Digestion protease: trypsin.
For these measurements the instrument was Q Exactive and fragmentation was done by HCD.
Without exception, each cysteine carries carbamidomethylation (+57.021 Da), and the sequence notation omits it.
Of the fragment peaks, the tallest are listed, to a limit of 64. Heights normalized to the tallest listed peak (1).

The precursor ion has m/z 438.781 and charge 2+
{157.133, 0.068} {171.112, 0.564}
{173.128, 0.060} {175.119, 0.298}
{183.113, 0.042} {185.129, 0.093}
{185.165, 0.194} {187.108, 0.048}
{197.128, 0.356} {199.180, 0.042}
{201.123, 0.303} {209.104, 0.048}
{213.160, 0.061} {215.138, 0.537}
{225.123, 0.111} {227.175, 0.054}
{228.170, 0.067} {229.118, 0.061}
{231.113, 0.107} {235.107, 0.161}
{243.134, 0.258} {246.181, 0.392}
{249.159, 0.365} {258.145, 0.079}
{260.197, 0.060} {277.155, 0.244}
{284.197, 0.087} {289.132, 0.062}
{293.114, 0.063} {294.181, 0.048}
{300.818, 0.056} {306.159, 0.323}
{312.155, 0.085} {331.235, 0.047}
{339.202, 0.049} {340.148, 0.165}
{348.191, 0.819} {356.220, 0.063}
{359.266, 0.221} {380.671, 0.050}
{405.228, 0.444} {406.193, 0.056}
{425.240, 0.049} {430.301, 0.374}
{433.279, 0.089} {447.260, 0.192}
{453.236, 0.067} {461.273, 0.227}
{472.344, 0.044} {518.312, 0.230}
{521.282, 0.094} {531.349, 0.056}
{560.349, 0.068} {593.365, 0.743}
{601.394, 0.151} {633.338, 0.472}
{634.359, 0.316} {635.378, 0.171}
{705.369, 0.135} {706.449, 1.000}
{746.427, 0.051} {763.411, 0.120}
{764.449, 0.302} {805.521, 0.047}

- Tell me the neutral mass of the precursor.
  In daltons, 875.547, from (m/z − 1.00728) × 2.

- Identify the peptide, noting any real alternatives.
  1. AVIYALVK | 99%

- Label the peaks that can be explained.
  - b2, 171.112
- y2-H2O, 228.170
- y2, 246.181
- b3, 284.197
- int. IYA, 348.191
- y3, 359.266
- y4, 430.301
- b4, 447.260
- int. IYAL, 461.273
- y5, 593.365
- y6, 706.449
- y7, 805.521

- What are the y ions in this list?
  y2, y3, y4, y5, y6 and y7.

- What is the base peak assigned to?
  Ion: y6. m/z: 706.449. Corresponds to the last 6 residues (IYALVK), charge 1+.